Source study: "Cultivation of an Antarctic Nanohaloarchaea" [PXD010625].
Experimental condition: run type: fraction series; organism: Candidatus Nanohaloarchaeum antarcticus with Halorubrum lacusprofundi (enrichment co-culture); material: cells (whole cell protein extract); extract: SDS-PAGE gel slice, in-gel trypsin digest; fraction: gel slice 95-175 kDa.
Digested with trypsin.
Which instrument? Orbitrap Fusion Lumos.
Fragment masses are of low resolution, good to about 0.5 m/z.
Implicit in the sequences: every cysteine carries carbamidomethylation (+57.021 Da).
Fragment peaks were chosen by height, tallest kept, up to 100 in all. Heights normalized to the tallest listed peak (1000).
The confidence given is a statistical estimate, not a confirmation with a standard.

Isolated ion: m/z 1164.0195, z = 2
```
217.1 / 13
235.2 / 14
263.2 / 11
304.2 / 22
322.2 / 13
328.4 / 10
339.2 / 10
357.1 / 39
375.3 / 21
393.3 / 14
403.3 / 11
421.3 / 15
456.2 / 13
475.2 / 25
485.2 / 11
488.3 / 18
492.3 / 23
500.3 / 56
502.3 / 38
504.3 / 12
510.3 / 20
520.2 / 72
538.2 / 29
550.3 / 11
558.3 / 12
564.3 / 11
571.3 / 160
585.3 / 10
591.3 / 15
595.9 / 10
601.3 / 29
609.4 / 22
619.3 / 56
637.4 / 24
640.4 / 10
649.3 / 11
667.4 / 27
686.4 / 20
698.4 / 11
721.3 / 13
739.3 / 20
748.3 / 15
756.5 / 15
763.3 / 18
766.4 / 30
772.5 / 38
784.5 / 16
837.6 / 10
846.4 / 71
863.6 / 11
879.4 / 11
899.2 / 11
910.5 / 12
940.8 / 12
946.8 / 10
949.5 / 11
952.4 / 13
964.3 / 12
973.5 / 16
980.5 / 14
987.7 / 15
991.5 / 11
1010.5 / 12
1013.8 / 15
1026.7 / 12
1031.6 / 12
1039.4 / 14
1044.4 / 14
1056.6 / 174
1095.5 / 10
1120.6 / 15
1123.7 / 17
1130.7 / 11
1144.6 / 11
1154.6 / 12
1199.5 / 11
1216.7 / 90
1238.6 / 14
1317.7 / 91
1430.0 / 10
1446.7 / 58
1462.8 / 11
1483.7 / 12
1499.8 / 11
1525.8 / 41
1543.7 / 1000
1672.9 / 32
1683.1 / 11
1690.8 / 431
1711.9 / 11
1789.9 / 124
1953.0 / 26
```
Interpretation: SEGTYVFPETCPICDAPVER [99%]
Mods: only the fixed ones
Chemical formula: C100H151N25O35S2
Intensity explained: 74%
Peak labels: 1543.7 [y13], 1690.8 [y14], 1056.6 [y9], 571.3 [y5], 1789.9 [y15], 1317.7 [y11], 1216.7 [y10], 520.2 [b5-H2O], 846.4 [y7], 1446.7 [y12], 619.3 [b6-H2O], 500.3 [y4], 1525.8 [y13-H2O], 357.1 [b4-H2O], 772.5 [y13++], 1672.9 [y14-H2O], 766.4 [b7-H2O], 538.2 [b5], 1953.0 [y16], 637.4 [b6], 609.4 [a6], 304.2 [y2], 375.3 [b4], 510.3 [a5]